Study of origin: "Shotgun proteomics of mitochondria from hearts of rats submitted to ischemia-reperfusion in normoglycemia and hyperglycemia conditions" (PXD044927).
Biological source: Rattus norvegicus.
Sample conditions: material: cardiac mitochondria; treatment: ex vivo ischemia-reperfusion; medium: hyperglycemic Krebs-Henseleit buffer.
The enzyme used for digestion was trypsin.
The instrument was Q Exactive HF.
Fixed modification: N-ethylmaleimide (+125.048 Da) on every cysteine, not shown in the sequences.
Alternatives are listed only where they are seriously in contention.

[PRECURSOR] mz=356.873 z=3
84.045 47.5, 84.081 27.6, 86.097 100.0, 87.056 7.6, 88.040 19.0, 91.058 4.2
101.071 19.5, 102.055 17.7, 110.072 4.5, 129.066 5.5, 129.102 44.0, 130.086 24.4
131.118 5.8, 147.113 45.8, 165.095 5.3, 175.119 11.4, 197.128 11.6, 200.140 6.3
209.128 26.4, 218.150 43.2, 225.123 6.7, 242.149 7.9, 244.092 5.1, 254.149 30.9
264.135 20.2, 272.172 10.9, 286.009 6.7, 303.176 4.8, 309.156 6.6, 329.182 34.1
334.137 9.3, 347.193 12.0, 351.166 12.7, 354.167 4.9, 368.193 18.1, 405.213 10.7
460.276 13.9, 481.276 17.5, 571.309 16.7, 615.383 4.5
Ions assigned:
y(1)	147.113
b(3)	329.182
b(5)	571.309
y(1)-18	129.102
y(1)-17	130.086
y(4)-17	481.276
Imm-E-18	84.045
Imm-K-17	84.081
Imm-L/I	86.097
Imm-Q	101.071
Imm-E	102.055
Imm-H	110.072
Candidate: TQVIEHITK, 60%
Neutral mass: 1067.597 Da